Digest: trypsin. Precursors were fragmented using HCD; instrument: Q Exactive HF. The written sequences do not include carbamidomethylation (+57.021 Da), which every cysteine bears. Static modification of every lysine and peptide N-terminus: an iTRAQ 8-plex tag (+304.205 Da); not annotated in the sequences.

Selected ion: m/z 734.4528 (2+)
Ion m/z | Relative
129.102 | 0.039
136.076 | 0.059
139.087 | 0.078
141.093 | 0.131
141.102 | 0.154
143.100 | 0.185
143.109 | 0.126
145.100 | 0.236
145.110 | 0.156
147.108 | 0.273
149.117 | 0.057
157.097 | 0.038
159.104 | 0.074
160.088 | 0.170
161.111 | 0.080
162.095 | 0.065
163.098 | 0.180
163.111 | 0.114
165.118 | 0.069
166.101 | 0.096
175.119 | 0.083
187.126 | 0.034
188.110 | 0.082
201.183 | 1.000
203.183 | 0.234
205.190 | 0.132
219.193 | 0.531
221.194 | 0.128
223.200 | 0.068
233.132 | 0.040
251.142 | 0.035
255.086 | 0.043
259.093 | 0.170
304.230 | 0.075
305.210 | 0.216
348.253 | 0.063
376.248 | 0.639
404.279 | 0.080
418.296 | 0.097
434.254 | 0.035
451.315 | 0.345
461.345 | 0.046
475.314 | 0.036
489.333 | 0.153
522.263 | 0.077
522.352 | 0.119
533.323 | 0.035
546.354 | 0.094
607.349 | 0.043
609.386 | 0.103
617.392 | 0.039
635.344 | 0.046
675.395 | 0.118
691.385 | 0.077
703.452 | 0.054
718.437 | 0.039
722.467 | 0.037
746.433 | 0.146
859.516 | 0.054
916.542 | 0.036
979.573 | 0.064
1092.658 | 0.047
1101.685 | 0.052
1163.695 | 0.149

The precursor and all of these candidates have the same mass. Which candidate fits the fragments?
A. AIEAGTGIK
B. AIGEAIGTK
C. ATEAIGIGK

B.

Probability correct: 99%
What each peak is:
b1: 376.248
y1: 451.315
whole tag: 305.210
b2: 489.333
b5: 746.433
b4: 675.395
y3: 609.386
b3: 546.354
y7: 979.573
a1: 348.253
b6: 859.516
y8: 1092.658
a2: 461.345
a5: 718.437
y4: 722.467
b7: 916.542